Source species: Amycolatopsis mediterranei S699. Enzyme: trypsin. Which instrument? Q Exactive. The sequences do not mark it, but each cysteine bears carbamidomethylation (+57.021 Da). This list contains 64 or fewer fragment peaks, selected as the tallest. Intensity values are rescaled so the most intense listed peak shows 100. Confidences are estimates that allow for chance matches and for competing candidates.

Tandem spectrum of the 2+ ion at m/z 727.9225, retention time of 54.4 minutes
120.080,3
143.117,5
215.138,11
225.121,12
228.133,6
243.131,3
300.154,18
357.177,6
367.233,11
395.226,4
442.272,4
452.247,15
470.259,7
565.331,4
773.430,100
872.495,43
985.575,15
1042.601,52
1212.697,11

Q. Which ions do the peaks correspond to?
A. {"y4": 442.27, "y7 +PFS": 773.43, "y8 +V": 872.50, "y9 +I": 985.58, "y10 +G": 1042.60, "y12 +GI": 1212.70, "b2 +EL": 243.13, "b3 +G": 300.15, "b5 +IG": 470.26, "b2-H2O": 225.12, "b4-H2O": 395.23, "b5-H2O": 452.25, "b6-H2O": 565.33, "a2": 215.14, "internal GIG": 228.13, "internal GIVP": 367.23, "imm. F": 120.08}

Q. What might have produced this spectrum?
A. ELGIGIVPFSPLGR (very high, 99%)

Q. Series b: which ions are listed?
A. b2, b3 and b5.

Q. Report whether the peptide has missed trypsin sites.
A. It has none.

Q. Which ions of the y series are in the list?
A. y4, y7, y8, y9, y10 and y12.